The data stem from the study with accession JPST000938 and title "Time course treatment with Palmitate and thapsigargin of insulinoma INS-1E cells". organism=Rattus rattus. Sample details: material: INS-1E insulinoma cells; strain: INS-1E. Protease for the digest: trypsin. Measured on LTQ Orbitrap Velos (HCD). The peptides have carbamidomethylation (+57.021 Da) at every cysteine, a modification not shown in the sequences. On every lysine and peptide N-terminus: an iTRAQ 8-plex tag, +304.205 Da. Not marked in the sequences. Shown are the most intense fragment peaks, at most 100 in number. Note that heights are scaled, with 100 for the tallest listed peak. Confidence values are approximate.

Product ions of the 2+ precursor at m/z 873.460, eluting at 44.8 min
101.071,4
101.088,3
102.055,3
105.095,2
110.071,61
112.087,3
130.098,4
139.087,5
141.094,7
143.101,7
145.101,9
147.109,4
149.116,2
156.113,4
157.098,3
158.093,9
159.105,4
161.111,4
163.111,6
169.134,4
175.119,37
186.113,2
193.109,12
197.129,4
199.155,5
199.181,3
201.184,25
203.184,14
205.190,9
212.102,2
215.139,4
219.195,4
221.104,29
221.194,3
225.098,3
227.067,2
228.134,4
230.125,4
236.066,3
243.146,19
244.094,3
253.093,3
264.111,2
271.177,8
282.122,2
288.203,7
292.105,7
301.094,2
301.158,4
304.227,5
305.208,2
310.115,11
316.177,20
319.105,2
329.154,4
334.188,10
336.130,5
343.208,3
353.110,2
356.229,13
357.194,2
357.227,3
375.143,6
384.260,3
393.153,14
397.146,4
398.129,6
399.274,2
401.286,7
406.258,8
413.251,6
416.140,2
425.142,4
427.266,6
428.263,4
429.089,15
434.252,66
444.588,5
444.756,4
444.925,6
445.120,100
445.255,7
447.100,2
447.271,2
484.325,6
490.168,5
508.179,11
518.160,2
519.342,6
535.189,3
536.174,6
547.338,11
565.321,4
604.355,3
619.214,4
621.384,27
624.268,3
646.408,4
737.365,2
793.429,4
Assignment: EIVQDGDHM[+15.9949]IIR, 98%
Calculated monoisotopic mass: 1744.9085 Da
Share of listed intensity explained: 35%
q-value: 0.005
Fragment assignments:
101.07 immonium Q
102.06 immonium E
110.07 immonium H
112.09 immonium R-17
158.09 y1-17
175.12 y1
271.18 y2-17
288.20 y2
305.21 whole tag
310.12 int(GDH)
384.26 y3-17
401.29 y3
406.26 a1
416.14 int(QDGD)
425.14 int(DGDH)
434.25 b1
484.33 y4-64
519.34 a2
547.34 b2
621.38 y5-64
646.41 b3
793.43 y7-64